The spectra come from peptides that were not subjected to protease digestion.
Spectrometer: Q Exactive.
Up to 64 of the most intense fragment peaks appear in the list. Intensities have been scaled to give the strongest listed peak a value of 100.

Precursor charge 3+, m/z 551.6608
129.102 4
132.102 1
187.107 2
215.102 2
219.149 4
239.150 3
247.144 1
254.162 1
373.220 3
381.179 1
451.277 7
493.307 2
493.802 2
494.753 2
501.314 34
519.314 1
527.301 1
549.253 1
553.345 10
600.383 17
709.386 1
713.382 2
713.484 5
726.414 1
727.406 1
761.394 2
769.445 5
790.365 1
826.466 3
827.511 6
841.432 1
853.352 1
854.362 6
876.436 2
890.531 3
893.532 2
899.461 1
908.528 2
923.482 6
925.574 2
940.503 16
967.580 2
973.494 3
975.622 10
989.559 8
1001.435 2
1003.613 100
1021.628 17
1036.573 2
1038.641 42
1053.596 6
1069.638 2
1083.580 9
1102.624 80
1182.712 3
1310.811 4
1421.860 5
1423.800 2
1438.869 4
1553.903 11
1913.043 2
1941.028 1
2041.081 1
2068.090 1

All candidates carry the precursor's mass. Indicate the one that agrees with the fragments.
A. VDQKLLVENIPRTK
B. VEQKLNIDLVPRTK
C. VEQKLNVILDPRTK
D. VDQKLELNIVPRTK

(D)
Count the b and y ions that match: 7 for A, 6 for B, 3 for C and 14 for D.

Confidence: 0.99
Peak annotations: [(129.102, "y1-H2O"), (187.107, "a2"), (215.102, "b2"), (501.314, "y4"), (527.301, "b9 2+"), (600.383, "y5"), (713.382, "b6"), (826.466, "b7"), (827.511, "y7"), (923.482, "b8-NH3"), (940.503, "b8"), (1036.573, "b9-NH3"), (1053.596, "b9"), (1069.638, "y9"), (1182.712, "y10"), (1310.811, "y11"), (1421.860, "y12-NH3"), (1438.869, "y12"), (1553.903, "y13")]